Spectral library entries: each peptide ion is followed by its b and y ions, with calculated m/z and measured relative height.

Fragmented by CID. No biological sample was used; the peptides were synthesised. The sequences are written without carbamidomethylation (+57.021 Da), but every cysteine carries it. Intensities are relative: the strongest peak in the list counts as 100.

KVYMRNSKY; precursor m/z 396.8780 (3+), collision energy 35
182.081 3 y1
339.691 1 b5++
391.234 100 b3
397.208 4 y3
481.232 10 y7++
504.276 12 b8++
522.274 2 b4
530.766 14 y8++
879.451 1 b7

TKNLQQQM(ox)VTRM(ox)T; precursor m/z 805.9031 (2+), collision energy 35
230.150 7 b2
344.193 14 b3
423.202 31 y3
457.277 14 b4
524.250 55 y4
577.768 3 y9++
585.336 21 b5
623.318 31 y5
672.856 66 b11++
691.332 21 y11++
713.394 24 b6
746.374 100 b12++
755.379 38 y12++
770.354 34 y6
841.453 21 b7
898.412 41 y7
988.488 14 b8
1026.471 69 y8
1087.556 38 b9
1154.529 45 y9
1188.604 24 b10
1267.613 28 y10
1344.705 10 b11
1381.656 55 y11

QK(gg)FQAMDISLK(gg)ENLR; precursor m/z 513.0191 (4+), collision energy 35
175.119 2 y1
201.627 2 y3++
259.640 2 b3++
288.203 1 y2
323.669 3 b4++
359.188 5 b5++
371.204 1 b2
387.217 15 y5++
401.223 3 y9+++
402.246 7 y3
424.708 7 b6++
443.759 7 y6++
444.903 23 y10+++
468.582 7 y11+++
482.221 8 b7++
487.275 19 y7++
518.272 3 b3
531.289 9 y4
538.763 2 b8++
543.817 14 y8++
549.943 1 b12+++
560.291 4 y13+++
582.279 2 b9++
601.330 100 y9++
638.821 2 b10++
641.004 2 y14+++
646.331 5 b4
666.851 31 y10++
702.369 27 y11++
717.368 4 b5
773.426 2 y5
973.543 2 y7

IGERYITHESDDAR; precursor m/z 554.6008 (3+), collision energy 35
175.119 1 y1
228.632 1 b4++
246.156 30 y2
361.183 2 y3
415.175 5 y7++
465.699 2 y8++
476.210 1 y4
485.759 9 b8++
563.242 7 y5
593.796 3 b10++
651.310 6 b11++
692.285 12 y6
708.823 100 b12++
732.404 4 b6
744.342 2 b13++
746.345 1 y12++
774.856 4 y13++
829.344 2 y7
833.452 5 b7
970.510 2 b8